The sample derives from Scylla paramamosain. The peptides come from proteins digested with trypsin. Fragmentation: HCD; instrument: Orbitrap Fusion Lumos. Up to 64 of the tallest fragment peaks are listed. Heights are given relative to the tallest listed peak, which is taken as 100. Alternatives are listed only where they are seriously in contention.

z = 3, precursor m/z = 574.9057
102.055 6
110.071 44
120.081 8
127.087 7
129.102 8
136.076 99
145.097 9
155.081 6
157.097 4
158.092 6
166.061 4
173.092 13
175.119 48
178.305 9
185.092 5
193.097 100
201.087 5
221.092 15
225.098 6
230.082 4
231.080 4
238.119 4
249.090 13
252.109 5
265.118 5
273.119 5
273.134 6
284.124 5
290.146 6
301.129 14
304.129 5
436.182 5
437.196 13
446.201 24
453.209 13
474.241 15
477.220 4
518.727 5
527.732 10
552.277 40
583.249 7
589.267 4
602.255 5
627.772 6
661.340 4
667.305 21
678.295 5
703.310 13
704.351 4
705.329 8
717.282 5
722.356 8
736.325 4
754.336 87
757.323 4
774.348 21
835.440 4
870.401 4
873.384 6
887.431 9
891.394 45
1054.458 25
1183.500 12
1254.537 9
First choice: GYM[+15.9949]TAEYHSDVYDR
P(correct): 99%
Chemical formula: C74H103N19O27S; Mass error: -2.2 ppm; Bond coverage: 12 of 13; Neutral mass: 1721.695 Da; Residues the ladder does not order: G1-Y2
Fragment assignments:
175.12 y1+
290.15 y2+
453.21 y3+
552.28 y4+
667.31 y5+
754.34 y6+
891.39 y7+
446.20 y7++
1054.46 y8+
527.73 y8++
1183.50 y9+
1254.54 y10+
627.77 y10++
678.30 y11++
221.09 b2+
717.28 b12++
158.09 y1-NH3+
273.12 y2-NH3+
436.18 y3-NH3+
736.33 y6-H2O+
873.38 y7-H2O+
437.20 y7-H2O++
518.73 y8-H2O++
583.25 y9-H2O++
304.13 b3-CH4SO+
193.10 a2+
145.10 int TA-CO
155.08 int TA-H2O
173.09 int TA
201.09 int AE
225.10 int HS
231.08 int M[+15.9949]T-H2O
249.09 int M[+15.9949]T
273.13 int YH-CO
301.13 int YH
102.06 immonium E
110.07 immonium H
136.08 immonium Y